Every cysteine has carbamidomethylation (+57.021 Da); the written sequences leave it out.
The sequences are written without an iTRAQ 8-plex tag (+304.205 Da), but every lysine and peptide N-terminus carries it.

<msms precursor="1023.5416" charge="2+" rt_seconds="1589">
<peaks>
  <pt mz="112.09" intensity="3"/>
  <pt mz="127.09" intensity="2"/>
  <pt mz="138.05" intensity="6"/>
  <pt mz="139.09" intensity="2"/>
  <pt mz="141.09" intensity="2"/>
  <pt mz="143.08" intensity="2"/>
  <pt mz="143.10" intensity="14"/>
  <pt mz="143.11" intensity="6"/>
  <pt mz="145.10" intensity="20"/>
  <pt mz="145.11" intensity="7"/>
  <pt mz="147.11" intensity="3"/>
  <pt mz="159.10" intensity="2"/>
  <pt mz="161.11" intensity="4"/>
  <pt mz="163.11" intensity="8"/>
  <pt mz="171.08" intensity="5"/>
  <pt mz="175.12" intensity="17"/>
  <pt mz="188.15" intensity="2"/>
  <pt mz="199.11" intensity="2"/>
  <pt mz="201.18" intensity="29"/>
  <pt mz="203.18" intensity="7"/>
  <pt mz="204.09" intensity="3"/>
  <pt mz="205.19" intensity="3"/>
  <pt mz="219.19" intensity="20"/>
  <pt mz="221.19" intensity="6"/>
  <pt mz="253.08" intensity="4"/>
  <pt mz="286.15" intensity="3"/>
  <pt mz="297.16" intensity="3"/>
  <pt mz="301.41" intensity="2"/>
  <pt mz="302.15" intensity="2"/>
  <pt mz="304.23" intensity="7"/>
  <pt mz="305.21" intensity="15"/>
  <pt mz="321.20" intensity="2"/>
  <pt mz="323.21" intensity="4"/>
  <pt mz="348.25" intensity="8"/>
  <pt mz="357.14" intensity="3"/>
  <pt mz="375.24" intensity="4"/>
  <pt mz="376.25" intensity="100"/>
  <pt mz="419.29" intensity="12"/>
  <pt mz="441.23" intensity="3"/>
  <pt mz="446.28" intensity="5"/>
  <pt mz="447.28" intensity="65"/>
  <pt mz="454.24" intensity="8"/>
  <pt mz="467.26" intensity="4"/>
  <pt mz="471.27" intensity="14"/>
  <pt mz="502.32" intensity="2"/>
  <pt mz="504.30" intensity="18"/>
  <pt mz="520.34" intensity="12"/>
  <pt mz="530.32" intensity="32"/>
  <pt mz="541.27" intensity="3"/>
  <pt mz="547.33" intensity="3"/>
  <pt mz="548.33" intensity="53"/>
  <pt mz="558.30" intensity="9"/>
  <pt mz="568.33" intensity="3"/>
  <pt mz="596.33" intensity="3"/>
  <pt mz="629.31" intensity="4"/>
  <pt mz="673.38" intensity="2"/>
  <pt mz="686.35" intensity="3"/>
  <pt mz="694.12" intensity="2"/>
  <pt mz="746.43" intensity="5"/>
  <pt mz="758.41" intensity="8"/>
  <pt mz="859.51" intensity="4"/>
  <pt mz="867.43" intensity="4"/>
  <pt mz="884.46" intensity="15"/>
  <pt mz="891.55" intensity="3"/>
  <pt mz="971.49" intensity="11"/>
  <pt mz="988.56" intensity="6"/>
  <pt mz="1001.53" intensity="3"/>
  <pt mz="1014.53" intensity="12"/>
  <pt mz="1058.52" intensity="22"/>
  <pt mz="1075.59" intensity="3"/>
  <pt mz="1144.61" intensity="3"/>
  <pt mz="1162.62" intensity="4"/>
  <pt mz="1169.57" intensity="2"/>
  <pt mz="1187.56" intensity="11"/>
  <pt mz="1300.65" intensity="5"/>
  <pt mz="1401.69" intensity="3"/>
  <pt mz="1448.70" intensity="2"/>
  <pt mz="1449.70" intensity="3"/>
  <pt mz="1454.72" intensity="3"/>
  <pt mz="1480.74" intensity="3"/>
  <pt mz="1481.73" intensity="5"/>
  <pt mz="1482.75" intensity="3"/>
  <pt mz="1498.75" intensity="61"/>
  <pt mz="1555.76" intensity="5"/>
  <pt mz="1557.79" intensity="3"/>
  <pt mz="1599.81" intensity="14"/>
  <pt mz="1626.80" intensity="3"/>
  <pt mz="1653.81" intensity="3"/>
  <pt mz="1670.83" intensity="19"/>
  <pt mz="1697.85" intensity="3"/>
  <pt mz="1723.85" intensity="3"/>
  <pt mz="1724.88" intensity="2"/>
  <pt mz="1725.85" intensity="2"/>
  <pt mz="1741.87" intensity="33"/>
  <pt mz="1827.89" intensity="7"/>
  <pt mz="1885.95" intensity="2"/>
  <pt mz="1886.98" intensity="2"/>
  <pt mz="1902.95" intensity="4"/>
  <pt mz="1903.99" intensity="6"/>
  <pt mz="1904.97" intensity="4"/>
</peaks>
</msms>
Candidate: AATPTLESSPTQSPAQR
Posterior probability: 99%
Lower-ranked matches: none found
Modifications: only the fixed ones | Molecular formula: C79[13C]7H144N25[15N]O31 | Precursor mass error: -0.5 ppm | Backbone bonds with an ion: 13 of 16 | Precursor neutral mass: 2045.069 Da
Peak annotations: 175.12 y(1); 471.27 y(4); 558.30 y(5); 686.35 y(6); 884.46 y(8); 971.49 y(9); 1058.52 y(10); 1187.56 y(11); 1300.65 y(12); 1401.69 y(13); 1498.75 y(14); 1599.81 y(15); 1670.83 y(16); 376.25 b(1); 447.28 b(2); 548.33 b(3); 746.43 b(5); 859.51 b(6); 988.56 b(7); 1075.59 b(8); 1162.62 b(9); 286.15 y(2)-NH3; 454.24 y(4)-NH3; 541.27 y(5)-NH3; 867.43 y(8)-NH3; 1480.74 y(14)-H2O; 1481.73 y(14)-NH3; 1653.81 y(16)-NH3; 530.32 b(3)-H2O; 1144.61 b(9)-H2O; 1557.79 b(13)-H2O; 348.25 a(1); 419.29 a(2); 520.34 a(3); 1014.53 precursor-H2O^2; 199.11 int. TP; 297.16 int. PAQ; 441.23 int. PTLE; 112.09 immonium R-NH3

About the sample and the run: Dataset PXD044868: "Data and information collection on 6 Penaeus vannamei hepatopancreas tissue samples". Organism(s): Penaeus vannamei. Sample conditions: material: hepatopancreas; treatment: white spot syndrome virus infection; time: 12 h post infection. Digestion of the proteins employed trypsin. Instrument used: Q Exactive HF.